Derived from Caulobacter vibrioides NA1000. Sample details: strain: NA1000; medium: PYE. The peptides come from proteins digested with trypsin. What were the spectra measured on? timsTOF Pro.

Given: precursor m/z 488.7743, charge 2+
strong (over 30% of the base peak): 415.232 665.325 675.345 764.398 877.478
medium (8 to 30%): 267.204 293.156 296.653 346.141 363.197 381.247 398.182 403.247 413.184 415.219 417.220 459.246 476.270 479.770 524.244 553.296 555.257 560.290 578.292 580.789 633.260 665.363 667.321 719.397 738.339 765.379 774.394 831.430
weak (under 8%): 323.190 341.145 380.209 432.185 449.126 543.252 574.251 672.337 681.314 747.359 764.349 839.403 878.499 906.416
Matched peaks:
| m/z | ion |
|---|---|
| 415.232 | y4 |
| 578.292 | y5 |
| 665.325 | y6 |
| 764.398 | y7 |
| 877.478 | y8 |
| 747.359 | y7-NH3 |
| 381.247 | b4-H2O |
| 479.770 | p-H2O^2 |
| 432.185 | int. YPGN |
Putative peptide: VLVSYPGNK
P(correct): 99%
Other possibilities: n/a
PTMs: none | Formula: C45H73N11O13 | Calculated mass: 975.5389 Da | Precursor error: -5.0 ppm | Bonds covered: 5 of 8 | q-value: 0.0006 | Protein: TonB-dependent receptor (CCNA_00827, A0A0H3C7W6) | Protein's organism: Caulobacter vibrioides | Observed mass: 975.534 Da | Residues the ladder does not order: P6-K9